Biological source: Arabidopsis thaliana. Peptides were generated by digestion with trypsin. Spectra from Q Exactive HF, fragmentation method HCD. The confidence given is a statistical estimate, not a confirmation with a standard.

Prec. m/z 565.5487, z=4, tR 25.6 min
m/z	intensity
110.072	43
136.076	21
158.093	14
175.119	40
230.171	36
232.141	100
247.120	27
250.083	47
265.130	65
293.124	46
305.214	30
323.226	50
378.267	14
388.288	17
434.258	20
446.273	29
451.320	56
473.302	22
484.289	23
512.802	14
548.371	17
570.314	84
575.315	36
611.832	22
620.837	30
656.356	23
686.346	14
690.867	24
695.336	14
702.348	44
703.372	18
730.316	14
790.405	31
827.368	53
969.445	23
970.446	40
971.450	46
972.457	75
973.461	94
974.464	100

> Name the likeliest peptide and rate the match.
(+304.21)-DK(+304.21)DGDTASASQETVAR
Match probability: 0.99
Other possibilities: none in contention

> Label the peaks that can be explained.
158.093 (y1-NH3) | 175.119 (y1) | 305.214 (intact tag) | 446.273 (y4) | 484.289 (b3++) | 512.802 (b4++) | 570.314 (b5++) | 575.315 (y5) | 611.832 (b6-H2O++) | 620.837 (b6++) | 656.356 (b7++) | 686.346 (y6-NH3) | 690.867 (b8-H2O++) | 703.372 (y6) | 790.405 (y7)

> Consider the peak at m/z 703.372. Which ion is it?
The peak at m/z 703.372 is the ion y6, which here means the last 6 residues (QETVAR), charge 1+.

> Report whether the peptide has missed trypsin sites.
Yes; the enzyme missed 1, after K2.